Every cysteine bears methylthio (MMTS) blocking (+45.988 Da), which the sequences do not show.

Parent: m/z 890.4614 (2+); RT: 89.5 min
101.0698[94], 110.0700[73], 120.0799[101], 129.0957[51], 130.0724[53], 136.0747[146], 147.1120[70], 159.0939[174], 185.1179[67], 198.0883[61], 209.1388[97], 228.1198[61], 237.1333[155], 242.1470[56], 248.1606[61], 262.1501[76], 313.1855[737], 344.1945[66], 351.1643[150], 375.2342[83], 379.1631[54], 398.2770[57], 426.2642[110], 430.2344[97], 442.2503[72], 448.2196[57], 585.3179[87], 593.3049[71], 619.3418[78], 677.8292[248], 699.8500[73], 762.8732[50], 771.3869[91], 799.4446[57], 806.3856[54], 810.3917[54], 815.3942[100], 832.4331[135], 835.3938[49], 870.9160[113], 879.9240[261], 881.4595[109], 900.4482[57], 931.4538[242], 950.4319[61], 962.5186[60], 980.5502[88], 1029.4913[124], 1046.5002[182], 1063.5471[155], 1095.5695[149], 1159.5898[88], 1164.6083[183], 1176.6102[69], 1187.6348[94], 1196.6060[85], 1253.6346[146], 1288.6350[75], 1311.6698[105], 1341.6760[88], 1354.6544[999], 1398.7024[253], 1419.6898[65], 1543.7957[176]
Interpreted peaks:
- 147.1120: y1 +K
- 248.1606: y2 +T
- 1187.6348: y10
- 1543.7957: y13 +DQI
- 237.1333: b2 +HV
- 593.3049: b5 +DQI
- 835.3938: b7 +NQ
- 950.4319: b8 +D
- 1176.6102: b10 +LL
- 1419.6898: b12 +QD
- 585.3179: y10-18(2+)
- 1046.5002: b9-17
- 1159.5898: b10-17
- 209.1388: a2
- 881.4595: precursor-18(2+)
- 101.0698: imm(Q)
- 110.0700: imm(H)
Ranking:
* HVDQINQDLLQDITK (99%)
Mods: none
Matched intensity: 20%
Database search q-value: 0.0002

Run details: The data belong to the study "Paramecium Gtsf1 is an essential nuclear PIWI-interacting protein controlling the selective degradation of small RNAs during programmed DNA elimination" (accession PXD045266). Material from Paramecium triaurelia was analysed. Recorded for this sample: strain: 51; material: whole cells; time: about 1.5 h before onset of autogamy; extract: anti-FLAG immunoprecipitation. The protein sample was treated with trypsin for digestion. Instrument used: LTQ Orbitrap Elite.